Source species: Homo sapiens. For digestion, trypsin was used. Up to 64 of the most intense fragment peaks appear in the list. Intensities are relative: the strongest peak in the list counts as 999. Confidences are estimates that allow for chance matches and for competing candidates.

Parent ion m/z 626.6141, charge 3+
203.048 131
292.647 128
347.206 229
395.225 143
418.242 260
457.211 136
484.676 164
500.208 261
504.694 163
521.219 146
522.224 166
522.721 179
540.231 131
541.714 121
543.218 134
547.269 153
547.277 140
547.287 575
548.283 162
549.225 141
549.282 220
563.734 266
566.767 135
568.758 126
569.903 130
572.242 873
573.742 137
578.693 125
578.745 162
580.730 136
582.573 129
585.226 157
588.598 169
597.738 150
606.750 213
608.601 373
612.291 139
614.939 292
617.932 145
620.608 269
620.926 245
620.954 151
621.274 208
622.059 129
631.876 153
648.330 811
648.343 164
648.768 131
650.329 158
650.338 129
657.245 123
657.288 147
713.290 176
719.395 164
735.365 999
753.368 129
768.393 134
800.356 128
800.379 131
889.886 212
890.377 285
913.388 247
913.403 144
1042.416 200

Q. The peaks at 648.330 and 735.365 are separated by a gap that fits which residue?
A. A residue mass of 87.032, that of serine (S), matches the observed gap of 87.035.

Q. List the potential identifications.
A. {"VY(+79.97)RIEGDETSTEAATR": "99%"}

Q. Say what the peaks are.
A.
347.21  y3
418.24  y4
547.29  y5
563.73  b9-NH3^2
572.24  b9^2
606.75  b10-H2O^2
612.29  b4
620.61  prec-H2O^3
648.33  y6
735.37  y7
889.89  y15^2
913.39  b7
1042.42  b8

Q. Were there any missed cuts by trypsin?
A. The chain stayed uncut after R3, which makes 1.

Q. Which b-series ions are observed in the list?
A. b4, b7, b8 and b9.